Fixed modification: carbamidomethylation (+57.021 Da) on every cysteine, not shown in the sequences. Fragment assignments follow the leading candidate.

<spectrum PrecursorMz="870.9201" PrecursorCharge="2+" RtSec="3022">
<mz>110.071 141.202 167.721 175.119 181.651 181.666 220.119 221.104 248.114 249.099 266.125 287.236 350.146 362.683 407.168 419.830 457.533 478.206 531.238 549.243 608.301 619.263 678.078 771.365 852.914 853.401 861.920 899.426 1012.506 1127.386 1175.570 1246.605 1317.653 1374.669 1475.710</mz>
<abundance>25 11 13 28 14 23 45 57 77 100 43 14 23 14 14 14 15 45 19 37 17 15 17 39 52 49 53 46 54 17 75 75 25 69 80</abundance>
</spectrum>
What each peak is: 175.119 is y1 +R; 608.301 is y6; 771.365 is y7 +Y; 899.426 is y8 +Q; 1012.506 is y9 +L; 1175.570 is y10 +Y; 1246.605 is y11 +A; 1317.653 is y12 +A; 1374.669 is y13 +G; 1475.710 is y14 +T; 266.125 is b2 +QH; 248.114 is b2-H2O; 249.099 is b2-NH3; 350.146 is b3-NH3; 407.168 is b4-NH3; 478.206 is b5-NH3; 549.243 is b6-NH3; 861.920 is parent-H2O++; 110.071 is imm H
Best candidate: QHTGAAYLQYTSGSTR
Chance of being right: 99%
Monoisotopic mass: 1739.8227 Da | Error: +1.7 ppm | Intensity explained: 70% | Protein's organism: Mycobacterium tuberculosis | Stretches of unproven order: Q1-H2, T11-T15

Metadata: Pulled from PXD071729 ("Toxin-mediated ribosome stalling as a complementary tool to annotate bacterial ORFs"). Taxon: Mycobacterium tuberculosis H37Rv. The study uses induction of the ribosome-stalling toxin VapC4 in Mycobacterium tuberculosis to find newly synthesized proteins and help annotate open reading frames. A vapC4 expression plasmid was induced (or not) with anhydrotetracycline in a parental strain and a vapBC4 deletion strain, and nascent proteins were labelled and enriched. The protease used was trypsin. The mass spectrometer used for acquisition was Orbitrap Eclipse.